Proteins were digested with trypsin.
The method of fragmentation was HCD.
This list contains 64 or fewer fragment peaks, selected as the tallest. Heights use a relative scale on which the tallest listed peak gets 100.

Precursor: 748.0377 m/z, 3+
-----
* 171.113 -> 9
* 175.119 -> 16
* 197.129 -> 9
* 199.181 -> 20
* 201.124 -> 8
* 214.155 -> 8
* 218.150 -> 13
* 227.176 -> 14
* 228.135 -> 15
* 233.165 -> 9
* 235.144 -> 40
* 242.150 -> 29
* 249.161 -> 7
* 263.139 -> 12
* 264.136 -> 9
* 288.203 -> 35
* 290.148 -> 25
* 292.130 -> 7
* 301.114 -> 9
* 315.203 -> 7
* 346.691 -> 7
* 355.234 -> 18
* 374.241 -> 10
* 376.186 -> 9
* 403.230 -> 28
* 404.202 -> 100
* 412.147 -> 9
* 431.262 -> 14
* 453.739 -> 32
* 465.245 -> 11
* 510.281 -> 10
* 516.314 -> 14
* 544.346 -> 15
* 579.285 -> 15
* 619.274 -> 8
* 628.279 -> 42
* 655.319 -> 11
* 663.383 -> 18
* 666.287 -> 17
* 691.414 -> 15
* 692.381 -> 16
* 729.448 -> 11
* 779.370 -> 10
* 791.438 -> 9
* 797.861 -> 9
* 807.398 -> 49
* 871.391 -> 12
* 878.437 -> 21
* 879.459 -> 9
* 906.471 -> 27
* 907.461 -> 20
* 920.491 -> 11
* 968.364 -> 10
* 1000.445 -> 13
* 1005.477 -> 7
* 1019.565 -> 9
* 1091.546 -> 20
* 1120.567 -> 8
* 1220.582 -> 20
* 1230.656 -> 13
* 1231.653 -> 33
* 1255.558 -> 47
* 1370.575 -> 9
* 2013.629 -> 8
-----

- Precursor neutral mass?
  2241.091 Da [(m/z − 1.00728) × 3].

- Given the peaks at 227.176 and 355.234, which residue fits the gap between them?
  The two peaks differ by 128.058; this matches glutamine (Q), residue mass 128.059.

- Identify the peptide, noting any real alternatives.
  LLQYLQIDPGTESEHDDLR (99%)

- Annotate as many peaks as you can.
  175.119 y1, 199.181 a2, 227.176 b2, 288.203 y2, 355.234 b3, 403.230 y3, 619.274 y11-H2O++, 628.279 y11++, 655.319 y5, 797.861 y14-NH3++, 871.391 y7, 1255.558 y11, 1370.575 y12